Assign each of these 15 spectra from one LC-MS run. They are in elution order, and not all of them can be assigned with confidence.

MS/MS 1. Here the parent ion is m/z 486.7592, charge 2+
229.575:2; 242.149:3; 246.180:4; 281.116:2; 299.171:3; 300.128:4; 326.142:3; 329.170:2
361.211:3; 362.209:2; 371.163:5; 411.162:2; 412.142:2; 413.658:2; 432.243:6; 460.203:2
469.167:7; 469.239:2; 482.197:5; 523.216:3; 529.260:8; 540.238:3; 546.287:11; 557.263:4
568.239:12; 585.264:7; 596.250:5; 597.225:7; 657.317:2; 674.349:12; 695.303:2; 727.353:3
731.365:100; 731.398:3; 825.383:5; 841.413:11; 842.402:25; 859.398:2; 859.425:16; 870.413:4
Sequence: LQGGANADVK (high)
Mods: none
Monoisotopic mass: 971.5036 Da
Explained peaks: {"b2+": 242.15, "y2+": 246.18, "b3+": 299.17, "internal-GGAN": 300.13, "y3+": 361.21, "y4+": 432.24, "y5-NH3+": 529.26, "y5+": 546.29, "y7-NH3+": 657.32, "y7+": 674.35, "y8+": 731.37, "y9-H2O+": 841.41, "y9-NH3+": 842.40, "y9+": 859.43}

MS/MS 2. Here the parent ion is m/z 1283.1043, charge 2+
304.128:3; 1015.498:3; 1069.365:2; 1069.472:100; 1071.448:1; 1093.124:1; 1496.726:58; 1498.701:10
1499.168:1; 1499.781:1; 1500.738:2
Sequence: not identified

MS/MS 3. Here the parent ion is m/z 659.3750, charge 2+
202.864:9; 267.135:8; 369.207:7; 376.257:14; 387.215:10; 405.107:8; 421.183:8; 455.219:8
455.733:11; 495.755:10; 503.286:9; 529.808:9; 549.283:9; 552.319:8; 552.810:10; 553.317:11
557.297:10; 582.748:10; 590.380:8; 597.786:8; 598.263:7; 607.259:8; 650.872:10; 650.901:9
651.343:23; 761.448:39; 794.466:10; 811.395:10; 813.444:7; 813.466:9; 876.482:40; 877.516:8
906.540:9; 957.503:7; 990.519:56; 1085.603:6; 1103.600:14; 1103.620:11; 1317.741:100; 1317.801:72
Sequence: TILNN[+0.9840]GNTITKK (high)
Mods: deamidation on N5
Monoisotopic mass: 1316.7300 Da
Explained peaks: {"y3+": 376.26, "y9++": 495.76, "b5+": 557.30, "y5+": 590.38, "y7+": 761.45, "b8-H2O+": 811.40, "y8+": 876.48, "y9+": 990.52, "y10-H2O+": 1085.60, "y10+": 1103.60, "p+": 1317.74}

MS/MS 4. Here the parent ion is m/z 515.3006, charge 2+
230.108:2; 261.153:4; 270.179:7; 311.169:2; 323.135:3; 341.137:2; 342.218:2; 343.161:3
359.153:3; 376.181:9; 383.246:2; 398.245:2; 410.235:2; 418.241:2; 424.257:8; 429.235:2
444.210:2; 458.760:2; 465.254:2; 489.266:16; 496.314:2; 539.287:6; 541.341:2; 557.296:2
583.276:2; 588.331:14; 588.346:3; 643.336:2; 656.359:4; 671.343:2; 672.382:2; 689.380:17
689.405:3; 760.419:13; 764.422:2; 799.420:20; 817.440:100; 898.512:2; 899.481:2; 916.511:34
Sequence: IVGATVLDNK (high)
Mods: none
Monoisotopic mass: 1028.5866 Da
Explained peaks: {"y2+": 261.15, "b3+": 270.18, "internal-LDN": 343.16, "y3-NH3+": 359.15, "y3+": 376.18, "b5-H2O+": 424.26, "internal-TVLD": 429.24, "y9++": 458.76, "y4+": 489.27, "b6+": 541.34, "y5+": 588.33, "y6+": 689.38, "y7+": 760.42, "y8-H2O+": 799.42, "y8+": 817.44, "y9-H2O+": 898.51, "y9-NH3+": 899.48, "y9+": 916.51}

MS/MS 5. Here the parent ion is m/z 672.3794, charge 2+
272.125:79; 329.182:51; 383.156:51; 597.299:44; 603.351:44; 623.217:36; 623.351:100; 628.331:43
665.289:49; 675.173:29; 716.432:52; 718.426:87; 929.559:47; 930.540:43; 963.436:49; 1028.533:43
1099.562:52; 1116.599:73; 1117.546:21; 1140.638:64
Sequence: VKDAN[+0.9840]VINTIAGK (medium)
Explained peaks: {"internal-INT": 329.18, "y6+": 603.35, "b6+": 628.33, "y7+": 716.43, "y9+": 930.54, "y11-NH3+": 1099.56, "y11+": 1116.60, "b11+": 1140.64}

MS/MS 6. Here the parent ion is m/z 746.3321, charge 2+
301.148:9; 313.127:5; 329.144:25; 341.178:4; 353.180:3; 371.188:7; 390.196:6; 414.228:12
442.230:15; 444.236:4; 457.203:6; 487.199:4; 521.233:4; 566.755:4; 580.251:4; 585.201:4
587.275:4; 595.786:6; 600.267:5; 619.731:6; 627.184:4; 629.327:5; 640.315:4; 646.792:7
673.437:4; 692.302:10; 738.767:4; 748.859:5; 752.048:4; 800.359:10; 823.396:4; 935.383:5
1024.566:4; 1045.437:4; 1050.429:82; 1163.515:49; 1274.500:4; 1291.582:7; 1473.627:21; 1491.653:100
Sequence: AEGALN[+0.9840]GWNMGGDAK (high)
Mods: deamidation on N6
Monoisotopic mass: 1490.6460 Da
Explained peaks: {"a4+": 301.15, "b4+": 329.14, "y4+": 390.20, "b5+": 442.23, "y7+": 692.30, "b8+": 800.36, "b10+": 1045.44, "y10+": 1050.43, "y11+": 1163.52, "b13+": 1274.50, "y13+": 1291.58, "p+": 1491.65}

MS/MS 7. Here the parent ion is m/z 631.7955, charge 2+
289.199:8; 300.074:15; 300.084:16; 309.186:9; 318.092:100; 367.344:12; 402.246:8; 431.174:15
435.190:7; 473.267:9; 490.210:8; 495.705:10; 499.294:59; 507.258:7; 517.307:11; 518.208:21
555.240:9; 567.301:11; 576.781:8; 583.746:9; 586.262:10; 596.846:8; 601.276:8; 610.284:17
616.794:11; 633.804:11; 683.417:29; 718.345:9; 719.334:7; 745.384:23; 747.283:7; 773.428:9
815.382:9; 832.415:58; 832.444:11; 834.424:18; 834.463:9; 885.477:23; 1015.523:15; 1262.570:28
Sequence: N[+0.9840]SDISDNLDLR (low)
Explained peaks: {"b3-H2O+": 300.08, "b3+": 318.09, "b4+": 431.17, "a5+": 490.21, "b5+": 518.21, "y6+": 745.38, "b7+": 747.28, "y7-NH3+": 815.38, "y7+": 832.42}

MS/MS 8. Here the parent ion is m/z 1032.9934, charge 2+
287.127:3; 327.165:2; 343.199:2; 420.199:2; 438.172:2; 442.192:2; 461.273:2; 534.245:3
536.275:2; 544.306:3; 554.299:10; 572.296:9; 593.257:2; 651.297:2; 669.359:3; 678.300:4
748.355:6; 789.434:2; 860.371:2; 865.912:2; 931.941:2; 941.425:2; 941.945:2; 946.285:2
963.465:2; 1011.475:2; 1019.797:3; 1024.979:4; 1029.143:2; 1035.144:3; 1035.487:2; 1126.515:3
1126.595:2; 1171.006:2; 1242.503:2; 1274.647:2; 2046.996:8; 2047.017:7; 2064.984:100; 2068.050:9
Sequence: ALQGTTPGVNVSFN[+0.9840]SGNMNR (very low); else ALQGTTPGVN[+0.9840]VSFNSGNMNR (very low)
Explained peaks (best match): {"y3+": 420.20, "y4+": 534.25, "a6+": 544.31, "b6-H2O+": 554.30, "b6+": 572.30, "b7+": 669.36, "y6+": 678.30, "y18-H2O++": 931.94, "y10+": 1126.52, "p+": 2064.98}

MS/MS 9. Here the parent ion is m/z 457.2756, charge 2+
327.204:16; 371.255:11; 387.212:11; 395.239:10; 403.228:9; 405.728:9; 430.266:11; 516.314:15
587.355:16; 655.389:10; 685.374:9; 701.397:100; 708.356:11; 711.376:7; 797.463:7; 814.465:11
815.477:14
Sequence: VLNALVER (high)
Mods: none
Monoisotopic mass: 912.5393 Da
Explained peaks: {"b3+": 327.20, "y3+": 403.23, "y4+": 516.31, "y5+": 587.36, "y6+": 701.40, "y7-NH3+": 797.46, "y7+": 814.47}

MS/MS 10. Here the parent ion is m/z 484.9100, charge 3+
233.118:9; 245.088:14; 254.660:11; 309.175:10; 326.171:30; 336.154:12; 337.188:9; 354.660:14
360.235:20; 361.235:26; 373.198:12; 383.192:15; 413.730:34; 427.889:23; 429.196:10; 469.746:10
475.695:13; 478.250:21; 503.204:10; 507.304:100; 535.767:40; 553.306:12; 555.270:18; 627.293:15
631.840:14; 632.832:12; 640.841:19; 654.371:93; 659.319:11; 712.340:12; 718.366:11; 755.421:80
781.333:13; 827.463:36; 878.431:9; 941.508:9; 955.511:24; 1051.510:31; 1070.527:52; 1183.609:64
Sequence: N[+0.9840]GPLDEATFFGKR (fairly high)
Mods: deamidation on N1
Monoisotopic mass: 1451.7045 Da
Explained peaks: {"internal-PLD": 326.17, "y3+": 360.24, "b4+": 383.19, "y7++": 413.73, "internal-LDEA": 429.20, "y8++": 478.25, "y4+": 507.30, "y9++": 535.77, "y11++": 640.84, "y5+": 654.37, "y6+": 755.42, "b8-H2O+": 781.33, "y9+": 1070.53, "y10+": 1183.61}

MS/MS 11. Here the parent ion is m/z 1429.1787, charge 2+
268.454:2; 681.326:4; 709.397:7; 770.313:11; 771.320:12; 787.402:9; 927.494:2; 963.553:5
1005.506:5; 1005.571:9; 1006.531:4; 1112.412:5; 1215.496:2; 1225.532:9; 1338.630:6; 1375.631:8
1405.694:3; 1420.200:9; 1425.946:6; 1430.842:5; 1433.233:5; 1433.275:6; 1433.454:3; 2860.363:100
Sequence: FDN[+0.9840]AYGTNDLILNTQGNTTSNNEVLK (very low); else FDNAYGTN[+0.9840]DLILNTQGNTTSNNEVLK (very low)
Explained peaks (best match): {"b7+": 770.31, "y9+": 1005.51, "b11+": 1225.53, "b12+": 1338.63, "y13+": 1405.69, "p-H2O++": 1420.20}

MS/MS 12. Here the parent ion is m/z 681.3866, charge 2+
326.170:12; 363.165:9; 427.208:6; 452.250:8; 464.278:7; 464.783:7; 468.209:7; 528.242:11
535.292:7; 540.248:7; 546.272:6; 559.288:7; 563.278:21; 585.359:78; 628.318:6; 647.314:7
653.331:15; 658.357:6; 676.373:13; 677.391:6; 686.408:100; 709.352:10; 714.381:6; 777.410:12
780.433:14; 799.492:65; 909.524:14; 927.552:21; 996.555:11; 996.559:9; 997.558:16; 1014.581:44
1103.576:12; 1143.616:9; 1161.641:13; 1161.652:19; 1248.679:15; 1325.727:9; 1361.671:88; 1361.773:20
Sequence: ISFSQLTPEVIK (high)
Mods: none
Monoisotopic mass: 1360.7602 Da
Explained peaks: {"internal-PEV": 326.17, "internal-FSQ": 363.17, "y8++": 464.28, "y8++ 13C": 464.78, "b5+": 563.28, "y5+": 585.36, "b6-H2O+": 658.36, "b6+": 676.37, "y6+": 686.41, "b7+": 777.41, "y7+": 799.49, "y8+": 927.55, "y9-H2O+": 996.56, "y9-NH3+": 997.56, "y9+": 1014.58, "y10+": 1161.65, "y11+": 1248.68, "p+": 1361.77}

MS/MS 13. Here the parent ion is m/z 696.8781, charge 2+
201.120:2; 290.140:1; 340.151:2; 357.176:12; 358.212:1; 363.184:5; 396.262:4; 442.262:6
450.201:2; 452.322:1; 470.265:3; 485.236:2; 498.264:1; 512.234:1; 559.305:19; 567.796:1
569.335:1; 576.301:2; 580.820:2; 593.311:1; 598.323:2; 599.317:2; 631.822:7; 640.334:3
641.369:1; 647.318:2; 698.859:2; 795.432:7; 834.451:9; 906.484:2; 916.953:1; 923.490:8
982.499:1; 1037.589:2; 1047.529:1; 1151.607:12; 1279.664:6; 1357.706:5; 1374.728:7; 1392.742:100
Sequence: LQDIQVHPVTDK (high)
Mods: none
Monoisotopic mass: 1391.7409 Da
Explained peaks: {"b3-NH3+": 340.15, "b3+": 357.18, "y3+": 363.18, "a4+": 442.26, "b4+": 470.27, "internal-QDIQ": 485.24, "y5+": 559.31, "y10-NH3++": 567.80, "y10++": 576.30, "b5+": 598.32, "y11-NH3++": 631.82, "y11++": 640.33, "y7+": 795.43, "b7+": 834.45, "y8-NH3+": 906.48, "y8+": 923.49, "y10+": 1151.61, "y11+": 1279.66, "p+": 1392.74}

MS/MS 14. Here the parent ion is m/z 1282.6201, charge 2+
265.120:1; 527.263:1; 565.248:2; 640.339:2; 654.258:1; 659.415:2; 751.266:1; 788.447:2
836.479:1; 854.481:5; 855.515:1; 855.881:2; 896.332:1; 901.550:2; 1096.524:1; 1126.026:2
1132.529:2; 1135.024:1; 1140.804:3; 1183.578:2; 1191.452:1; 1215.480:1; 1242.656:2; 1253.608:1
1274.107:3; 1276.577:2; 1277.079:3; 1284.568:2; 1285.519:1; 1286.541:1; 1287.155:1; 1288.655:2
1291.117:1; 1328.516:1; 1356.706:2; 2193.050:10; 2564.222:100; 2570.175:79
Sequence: GMLAPGITLPGSFGQSAAQTNSGN[+0.9840]MR (very low); else GMLAPGITLPGSFGQSAAQTN[+0.9840]SGNMR (very low); else GMLAPGITLPGSFGQSAAQTNSGNMR[+0.9840] (very low)
Explained peaks (best match): {"b6+": 527.26, "b9-H2O+": 836.48, "b9+": 854.48, "y17++": 855.88, "y22++": 1096.52, "b13+": 1242.66, "p-NH3++": 1274.11, "p+": 2564.22}

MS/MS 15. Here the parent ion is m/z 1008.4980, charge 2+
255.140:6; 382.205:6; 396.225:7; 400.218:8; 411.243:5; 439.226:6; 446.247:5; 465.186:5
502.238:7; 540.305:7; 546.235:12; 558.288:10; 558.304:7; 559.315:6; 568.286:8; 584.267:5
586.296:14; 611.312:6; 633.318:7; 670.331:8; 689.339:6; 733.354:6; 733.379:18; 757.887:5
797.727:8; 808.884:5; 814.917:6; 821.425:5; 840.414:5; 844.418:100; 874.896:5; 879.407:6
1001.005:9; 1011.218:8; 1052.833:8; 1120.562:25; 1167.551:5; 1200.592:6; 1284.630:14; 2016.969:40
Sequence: GLQTWFYLYPNEEISR (fairly high)
Mods: none
Monoisotopic mass: 2014.9789 Da
Explained peaks: {"b4-H2O+": 382.21, "b4+": 400.22, "a5+": 558.30, "b5-H2O+": 568.29, "b5+": 586.30, "y5+": 633.32, "y12++": 808.88, "y7+": 844.42, "b7-NH3+": 879.41, "y9+": 1120.56}

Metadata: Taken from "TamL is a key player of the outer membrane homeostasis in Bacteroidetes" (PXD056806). Organism: Flavobacterium johnsoniae. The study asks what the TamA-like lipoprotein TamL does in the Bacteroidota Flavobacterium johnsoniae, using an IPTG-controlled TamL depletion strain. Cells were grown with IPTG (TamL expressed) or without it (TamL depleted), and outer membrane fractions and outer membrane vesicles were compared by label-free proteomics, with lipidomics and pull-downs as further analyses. Experimental condition: medium: CYE medium. The enzyme used for digestion was trypsin. Spectrometer: timsTOF Pro.